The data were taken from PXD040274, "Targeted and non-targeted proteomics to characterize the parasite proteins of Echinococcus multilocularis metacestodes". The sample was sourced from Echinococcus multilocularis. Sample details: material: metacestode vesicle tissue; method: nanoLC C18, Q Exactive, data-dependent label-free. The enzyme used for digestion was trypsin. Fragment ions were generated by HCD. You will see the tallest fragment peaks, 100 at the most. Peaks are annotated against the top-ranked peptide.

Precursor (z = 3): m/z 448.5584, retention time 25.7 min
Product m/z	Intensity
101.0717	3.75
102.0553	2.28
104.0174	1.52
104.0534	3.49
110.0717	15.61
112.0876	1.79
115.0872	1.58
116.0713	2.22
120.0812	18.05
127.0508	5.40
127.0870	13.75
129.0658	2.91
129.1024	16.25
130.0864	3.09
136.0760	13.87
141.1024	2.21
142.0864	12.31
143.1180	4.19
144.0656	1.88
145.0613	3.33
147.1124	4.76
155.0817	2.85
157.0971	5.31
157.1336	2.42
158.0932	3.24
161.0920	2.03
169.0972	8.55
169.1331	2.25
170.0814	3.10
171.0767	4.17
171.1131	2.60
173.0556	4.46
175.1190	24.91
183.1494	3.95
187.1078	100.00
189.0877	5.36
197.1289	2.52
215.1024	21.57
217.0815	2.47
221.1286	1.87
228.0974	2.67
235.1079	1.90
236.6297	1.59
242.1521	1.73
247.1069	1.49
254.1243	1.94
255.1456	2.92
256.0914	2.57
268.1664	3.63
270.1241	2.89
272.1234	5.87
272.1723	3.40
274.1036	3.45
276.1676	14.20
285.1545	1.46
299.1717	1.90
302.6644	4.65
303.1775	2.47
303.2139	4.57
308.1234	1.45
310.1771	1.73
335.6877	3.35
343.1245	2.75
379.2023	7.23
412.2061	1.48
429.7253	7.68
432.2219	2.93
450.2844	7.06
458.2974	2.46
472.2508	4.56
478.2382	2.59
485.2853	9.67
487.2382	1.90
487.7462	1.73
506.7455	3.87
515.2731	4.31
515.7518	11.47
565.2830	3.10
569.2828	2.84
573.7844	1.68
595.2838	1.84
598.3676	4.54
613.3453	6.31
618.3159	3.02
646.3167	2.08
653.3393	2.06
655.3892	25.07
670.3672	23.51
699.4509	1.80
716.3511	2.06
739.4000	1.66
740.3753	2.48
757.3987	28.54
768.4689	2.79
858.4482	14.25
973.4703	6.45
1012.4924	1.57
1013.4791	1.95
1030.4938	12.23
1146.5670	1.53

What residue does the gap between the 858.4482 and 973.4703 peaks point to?
The gap comes to 115.0221. The residue that fits is aspartate (D), residue mass 115.0269.

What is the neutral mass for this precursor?
1342.653 Da, found by subtracting 1.00728 from the m/z and multiplying the difference by 3.

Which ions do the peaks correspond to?
y1 +R	175.12
y2 +K	303.21
y3 +F	450.28
y4 +Y	613.35
y5 +G	670.37
y5^2	335.69
y6 +S	757.40
y6^2	379.20
y7 +T	858.45
y7^2	429.73
y8 +D	973.47
y8^2	487.24
y9 +G	1030.49
y9^2	515.75
y10^2 +V	565.28
b2 +DV	215.10
y1-NH3	158.09
y5-NH3	653.34
y6-NH3	740.38
y8-H2O^2	478.24
y9-H2O	1012.49
y9-NH3	1013.48
y9-H2O^2	506.75
a2	187.11
internal-SG-H2O	127.05
internal-VG-CO	129.10
internal-SG	145.06
internal-VG	157.10
internal-TS-CO	161.09
internal-TS-H2O	171.08
internal-GD	173.06
internal-TS	189.09
internal-DT	217.08
internal-GDT-H2O	256.09
internal-VGD	272.12
internal-GDT	274.10
internal-SGY	308.12
imm. R-NH3	112.09
imm. F	120.08
imm. Y	136.08

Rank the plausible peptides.
DVVGDTSGYFKR (almost certain, 99%)
Apparently also in the isolation window: GAIGINVPR, charge 2, m/z 448.77; its peaks: b2 129.07, b3 242.15, y2 272.17, b4 299.17, y4 485.29, y5 598.37, y6 655.39, y7 768.47